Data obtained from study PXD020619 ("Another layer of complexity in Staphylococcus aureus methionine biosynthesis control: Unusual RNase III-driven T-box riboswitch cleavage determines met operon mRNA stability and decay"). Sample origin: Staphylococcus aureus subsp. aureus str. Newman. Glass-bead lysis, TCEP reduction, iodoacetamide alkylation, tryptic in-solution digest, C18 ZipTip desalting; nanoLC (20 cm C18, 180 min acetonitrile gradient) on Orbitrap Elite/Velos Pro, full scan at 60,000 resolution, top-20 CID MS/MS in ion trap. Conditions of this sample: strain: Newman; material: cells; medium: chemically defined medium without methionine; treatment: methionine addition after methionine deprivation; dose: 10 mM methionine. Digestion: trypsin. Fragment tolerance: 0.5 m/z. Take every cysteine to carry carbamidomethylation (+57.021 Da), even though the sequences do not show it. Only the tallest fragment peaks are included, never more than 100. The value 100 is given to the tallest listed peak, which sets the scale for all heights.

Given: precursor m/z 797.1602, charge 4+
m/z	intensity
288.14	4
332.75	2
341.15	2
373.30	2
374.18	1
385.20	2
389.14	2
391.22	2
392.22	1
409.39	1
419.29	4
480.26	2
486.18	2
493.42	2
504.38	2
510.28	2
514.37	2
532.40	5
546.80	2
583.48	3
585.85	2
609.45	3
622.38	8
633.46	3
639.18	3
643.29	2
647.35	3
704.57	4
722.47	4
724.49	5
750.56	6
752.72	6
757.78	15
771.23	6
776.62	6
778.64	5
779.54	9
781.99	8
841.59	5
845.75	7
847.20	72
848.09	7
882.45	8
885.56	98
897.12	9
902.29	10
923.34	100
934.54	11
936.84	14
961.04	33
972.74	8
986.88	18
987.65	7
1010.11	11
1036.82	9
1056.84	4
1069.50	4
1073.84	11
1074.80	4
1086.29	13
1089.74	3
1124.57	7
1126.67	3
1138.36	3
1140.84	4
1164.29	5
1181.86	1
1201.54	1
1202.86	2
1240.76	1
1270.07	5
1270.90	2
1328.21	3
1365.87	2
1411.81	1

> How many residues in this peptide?
Peptide length = 31 residues.

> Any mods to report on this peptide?
Yes. The peptide carries the following: a heavy SILAC label on R23 and a heavy SILAC label on K31.

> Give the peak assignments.
332.75  y6(2+)
1073.84  y10
622.38  y12(2+) +GI
936.84  y18(2+)
972.74  y19(2+) +A
1036.82  y20(2+) +Q
1086.29  y21(2+) +V
757.78  y22(3+) +V
1164.29  y23(2+) +G
1270.07  y25(2+) +PD
847.20  y25(3+)
885.56  y26(3+) +D
923.34  y27(3+) +I
961.04  y28(3+) +I
1010.11  y29(3+) +F
419.29  b4
532.40  b5 +I
288.14  b3-H2O
514.37  b5-H2O
1074.80  y10 iso1

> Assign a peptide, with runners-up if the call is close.
GTFIIDPDGVVQASEINADGIGR[Label:13C(6)15N(4)]DASTLAHK[Label:13C(6)15N(2)]
Certainty: 0.99

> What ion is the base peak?
Peak m/z 923.34 -> y27(3+): the last 27 residues (IDPDGVVQASEINADGIGRDASTLAHK), charge 3+.

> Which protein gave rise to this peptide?
Alkyl hydroperoxide reductase C (ahpC, P0A0B5), residues 123 to 153.

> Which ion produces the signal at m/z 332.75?
For m/z 332.75, the assignment is y6(2+): the last 6 residues (STLAHK), charge 2+.